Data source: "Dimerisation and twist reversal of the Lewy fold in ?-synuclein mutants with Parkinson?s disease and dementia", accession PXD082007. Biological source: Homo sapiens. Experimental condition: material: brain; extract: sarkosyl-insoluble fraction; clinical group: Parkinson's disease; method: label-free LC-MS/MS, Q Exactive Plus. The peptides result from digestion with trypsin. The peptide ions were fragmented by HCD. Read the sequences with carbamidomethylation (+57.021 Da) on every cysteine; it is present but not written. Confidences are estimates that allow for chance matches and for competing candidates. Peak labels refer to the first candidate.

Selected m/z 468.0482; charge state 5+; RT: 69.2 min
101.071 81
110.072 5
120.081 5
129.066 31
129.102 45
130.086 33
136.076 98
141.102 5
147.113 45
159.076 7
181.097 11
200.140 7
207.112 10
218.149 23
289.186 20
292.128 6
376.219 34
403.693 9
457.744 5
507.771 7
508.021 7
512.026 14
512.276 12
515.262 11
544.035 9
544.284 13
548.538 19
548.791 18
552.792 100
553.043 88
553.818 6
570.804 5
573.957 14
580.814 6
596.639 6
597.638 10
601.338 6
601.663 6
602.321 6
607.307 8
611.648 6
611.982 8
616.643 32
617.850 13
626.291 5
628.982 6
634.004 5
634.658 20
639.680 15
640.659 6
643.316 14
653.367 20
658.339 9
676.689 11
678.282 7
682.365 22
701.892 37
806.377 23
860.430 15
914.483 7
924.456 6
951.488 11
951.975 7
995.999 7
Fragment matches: 147.11: y1 +K | 218.15: y2 +A | 289.19: y3 +A | 376.22: y4 +S | 553.82: y10 2+ | 617.85: y11 2+ +Q | 653.37: y12 2+ +A | 701.89: y13 2+ +P | 601.34: y16 3+ +RDK | 639.68: y17 3+ +D | 682.37: y18 3+ +Q | 129.07: b2 +GA | 292.13: b3 +Y | 924.46: b16 2+ | 616.64: b16 3+ | 129.10: y1-H2O | 130.09: y1-NH3 | 200.14: y2-H2O | 101.07: a2 | 159.08: int. SA | 120.08: Imm-F | 136.08: Imm-Y
Leading candidate: GAYQDRDKPAQIRFSNISAAK
Estimated probability: 99%
Modifications: none
Formula: C101H162N32O32
Error: +0.6 ppm
Explained intensity: 51%
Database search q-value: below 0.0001
Protein match: T-complex protein 1 subunit delta (CCT4, P50991)
Residues: 22-42
Organism: Homo sapiens
Neutral mass: 2335.205 Da
Order not fixed by the main ion series: G1-A2, R6-K8, I12-N16